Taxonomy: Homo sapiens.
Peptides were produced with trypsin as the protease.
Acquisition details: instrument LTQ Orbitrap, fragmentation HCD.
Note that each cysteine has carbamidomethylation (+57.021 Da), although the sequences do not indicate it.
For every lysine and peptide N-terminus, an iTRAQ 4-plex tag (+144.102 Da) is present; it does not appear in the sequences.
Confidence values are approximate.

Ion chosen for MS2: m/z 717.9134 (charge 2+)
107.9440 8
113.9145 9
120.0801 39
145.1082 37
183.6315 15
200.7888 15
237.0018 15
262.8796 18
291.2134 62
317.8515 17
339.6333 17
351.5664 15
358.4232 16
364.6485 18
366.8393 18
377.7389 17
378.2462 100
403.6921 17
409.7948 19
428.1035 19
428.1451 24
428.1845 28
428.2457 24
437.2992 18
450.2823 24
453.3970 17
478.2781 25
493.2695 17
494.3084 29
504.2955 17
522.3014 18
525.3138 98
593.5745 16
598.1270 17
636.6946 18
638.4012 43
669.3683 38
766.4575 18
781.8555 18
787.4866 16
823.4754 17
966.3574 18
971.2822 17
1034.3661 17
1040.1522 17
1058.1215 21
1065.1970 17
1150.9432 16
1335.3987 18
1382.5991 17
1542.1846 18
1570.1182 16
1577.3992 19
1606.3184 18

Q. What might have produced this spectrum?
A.
  YTLFQIFSK, 0.99

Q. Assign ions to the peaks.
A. 291.21 y1; 378.25 y2; 525.31 y3; 638.40 y4; 766.46 y5; 522.30 b3; 669.37 b4; 504.30 b3-H2O; 494.31 a3; 120.08 immonium F; 145.11 intact tag

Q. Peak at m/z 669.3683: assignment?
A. At m/z 669.3683: b4, corresponding to the first 4 residues (YTLF), charge 1+.

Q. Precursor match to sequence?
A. That is an error of -2.8 ppm, since the calculated m/z is 717.9154.